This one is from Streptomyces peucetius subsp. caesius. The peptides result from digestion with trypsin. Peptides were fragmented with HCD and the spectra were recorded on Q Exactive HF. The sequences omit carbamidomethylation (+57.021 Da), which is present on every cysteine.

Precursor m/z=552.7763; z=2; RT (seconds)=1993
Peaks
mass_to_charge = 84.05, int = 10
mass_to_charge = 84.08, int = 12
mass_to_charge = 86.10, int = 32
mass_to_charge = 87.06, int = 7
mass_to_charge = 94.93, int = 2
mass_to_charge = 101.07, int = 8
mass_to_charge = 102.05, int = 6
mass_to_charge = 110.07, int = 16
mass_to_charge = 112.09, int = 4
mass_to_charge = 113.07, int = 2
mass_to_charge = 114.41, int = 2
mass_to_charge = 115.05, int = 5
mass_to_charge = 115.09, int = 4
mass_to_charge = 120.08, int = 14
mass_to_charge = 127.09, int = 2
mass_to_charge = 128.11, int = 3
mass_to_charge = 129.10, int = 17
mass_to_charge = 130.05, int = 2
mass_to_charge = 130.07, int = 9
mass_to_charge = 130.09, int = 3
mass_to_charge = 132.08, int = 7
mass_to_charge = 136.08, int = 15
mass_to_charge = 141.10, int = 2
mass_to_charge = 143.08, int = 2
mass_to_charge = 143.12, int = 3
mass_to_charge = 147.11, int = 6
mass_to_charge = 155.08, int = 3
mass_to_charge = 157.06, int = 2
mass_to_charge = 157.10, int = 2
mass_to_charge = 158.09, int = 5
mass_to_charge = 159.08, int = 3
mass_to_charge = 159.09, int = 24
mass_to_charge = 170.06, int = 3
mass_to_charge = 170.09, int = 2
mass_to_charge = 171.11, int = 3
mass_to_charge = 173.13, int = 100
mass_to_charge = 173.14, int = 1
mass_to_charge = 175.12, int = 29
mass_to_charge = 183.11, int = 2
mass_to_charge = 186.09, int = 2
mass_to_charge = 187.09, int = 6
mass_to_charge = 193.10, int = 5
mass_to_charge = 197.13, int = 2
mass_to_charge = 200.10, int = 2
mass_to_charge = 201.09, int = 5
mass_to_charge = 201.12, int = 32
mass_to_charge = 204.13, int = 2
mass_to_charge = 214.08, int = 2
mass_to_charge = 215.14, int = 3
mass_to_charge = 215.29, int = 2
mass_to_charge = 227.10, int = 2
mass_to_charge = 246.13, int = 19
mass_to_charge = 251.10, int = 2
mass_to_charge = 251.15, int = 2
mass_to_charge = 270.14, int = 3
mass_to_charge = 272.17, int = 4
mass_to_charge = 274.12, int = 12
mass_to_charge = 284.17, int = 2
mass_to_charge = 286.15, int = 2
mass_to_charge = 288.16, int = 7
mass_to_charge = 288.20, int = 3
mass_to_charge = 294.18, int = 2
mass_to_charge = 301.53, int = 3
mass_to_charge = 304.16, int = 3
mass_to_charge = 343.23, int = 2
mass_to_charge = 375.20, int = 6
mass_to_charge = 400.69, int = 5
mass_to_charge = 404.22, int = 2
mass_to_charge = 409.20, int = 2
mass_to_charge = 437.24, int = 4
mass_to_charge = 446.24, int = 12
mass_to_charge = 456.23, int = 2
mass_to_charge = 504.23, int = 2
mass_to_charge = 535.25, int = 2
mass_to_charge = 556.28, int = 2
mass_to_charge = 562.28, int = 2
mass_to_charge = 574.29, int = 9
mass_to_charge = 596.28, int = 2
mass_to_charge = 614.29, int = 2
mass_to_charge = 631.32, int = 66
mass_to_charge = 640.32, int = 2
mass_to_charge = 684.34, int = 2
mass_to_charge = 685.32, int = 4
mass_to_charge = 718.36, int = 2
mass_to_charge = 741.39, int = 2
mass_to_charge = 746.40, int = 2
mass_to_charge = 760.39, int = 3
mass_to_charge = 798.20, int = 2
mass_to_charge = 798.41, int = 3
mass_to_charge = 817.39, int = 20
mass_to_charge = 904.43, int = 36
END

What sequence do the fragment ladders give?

The precursor's neutral mass is 1103.538 Da, given m/z 552.7763 and charge 2+.

Series: y; read from: C-terminus; start: water plus a proton (19.018):
y1 175.12: +156.10 = R
y2 304.16: +129.04 = E
y3 375.20: +71.04 = A
y4 446.24: +71.04 = A
y5 574.29: +128.05 = Q
y6 631.32: +57.03 = G
y7 817.39: +186.07 = W
y8 904.43: +87.04 = S
Step from the final y ion to the whole peptide (MH+): 200.12 = a gap that fits L/I + S, or T + V (order open)

From the N-terminus, the b series, with one proton (1.007) as its origin:
b2 201.12: +200.11 = a gap that fits L/I + S, or T + V (order open)
b3 288.16: +87.04 = S

Putting the steps together: {200.11}SWGQAAER. This is not a full sequence.

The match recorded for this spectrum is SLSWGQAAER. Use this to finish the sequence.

SL accounts for the 200.11 gap (calc. 200.116).
Calculated mass 1103.536 Da; observed 1103.538 Da.

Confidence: very high
Labelled peaks: 173.13 a2, 631.32 y6, 904.43 y8, 201.12 b2, 86.10 imm L/I, 175.12 y1, 159.09 imm W, 817.39 y7, 246.13 int SW-CO, 446.24 y4, 274.12 int SW, 84.05 imm E-H2O, 574.29 y5, 101.07 imm Q, 288.16 b3, 102.05 imm E, 375.20 y3, 201.09 int AE, 158.09 y1-NH3, 400.69 y7-NH3^2+, 115.09 int AA-CO, 112.09 imm R-NH3, 304.16 y2, 270.14 b3-H2O, 143.08 int AA, 186.09 int GQ, 556.28 y5-H2O, 200.10 int QA, 286.15 y2-H2O, 614.29 y6-NH3, 456.23 b4-H2O, 409.20 y7^2+, 183.11 b2-H2O